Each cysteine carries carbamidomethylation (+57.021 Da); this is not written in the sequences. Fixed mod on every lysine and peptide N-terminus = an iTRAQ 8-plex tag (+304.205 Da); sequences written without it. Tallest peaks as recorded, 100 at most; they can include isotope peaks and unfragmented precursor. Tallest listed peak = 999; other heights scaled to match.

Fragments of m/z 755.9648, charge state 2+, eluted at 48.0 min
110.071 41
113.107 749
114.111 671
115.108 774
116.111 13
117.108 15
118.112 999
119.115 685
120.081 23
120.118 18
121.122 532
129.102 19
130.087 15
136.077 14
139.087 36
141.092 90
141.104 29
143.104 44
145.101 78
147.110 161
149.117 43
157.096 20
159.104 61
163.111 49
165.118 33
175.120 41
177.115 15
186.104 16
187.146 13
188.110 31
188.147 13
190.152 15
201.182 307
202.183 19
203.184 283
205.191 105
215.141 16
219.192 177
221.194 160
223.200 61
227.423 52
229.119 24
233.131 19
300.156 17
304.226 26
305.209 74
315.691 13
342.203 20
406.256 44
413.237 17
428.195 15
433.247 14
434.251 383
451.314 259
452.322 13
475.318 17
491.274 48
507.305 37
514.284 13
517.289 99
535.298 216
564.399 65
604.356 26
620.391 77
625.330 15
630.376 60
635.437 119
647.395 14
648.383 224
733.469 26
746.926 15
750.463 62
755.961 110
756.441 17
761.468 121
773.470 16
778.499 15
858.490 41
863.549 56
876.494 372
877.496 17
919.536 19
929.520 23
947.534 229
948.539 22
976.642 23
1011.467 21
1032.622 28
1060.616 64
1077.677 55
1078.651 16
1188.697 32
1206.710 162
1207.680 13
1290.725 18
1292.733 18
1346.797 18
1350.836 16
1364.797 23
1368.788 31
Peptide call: ETLLDAIK, high, 99%
Calculated mass: 1509.9228 Da; Precursor mass error: -5.1 ppm; Matched intensity: 73%; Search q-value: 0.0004; Observed mass: 1509.915 Da; Order not shown by the fragments: none
Fragment assignments:
reporter ion: 113.107
reporter ion: 114.111
reporter ion: 115.108
reporter ion: 116.111
reporter ion: 117.108
reporter ion: 118.112
reporter ion: 119.115
reporter ion: 120.118
reporter ion: 121.122
internal LD: 229.119
internal LDA: 300.156
cleaved tag: 305.209
internal LLD: 342.203
a1: 406.256
internal LLDA: 413.237
b1: 434.251
y1: 451.314
a2: 507.305
b2-H2O: 517.289
b2: 535.298
y2: 564.399
a3: 620.391
b3-H2O: 630.376
y3: 635.437
b3: 648.383
a4: 733.469
y4: 750.463
parent++: 755.961
b4: 761.468
b5-H2O: 858.490
y5: 863.549
b5: 876.494
b5 iso1: 877.496
a6: 919.536
b6-H2O: 929.520
b6: 947.534
b6 iso1: 948.539
y6: 976.642
a7: 1032.622
b7: 1060.616
y7: 1077.677

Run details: The sample analysed here came from Capra hircus. The sample: strain: Anhui white goat; material: ovary; itraq mix: prepubertal and pubertal ovaries. Digestion enzyme: trypsin. Run on Q Exactive HF.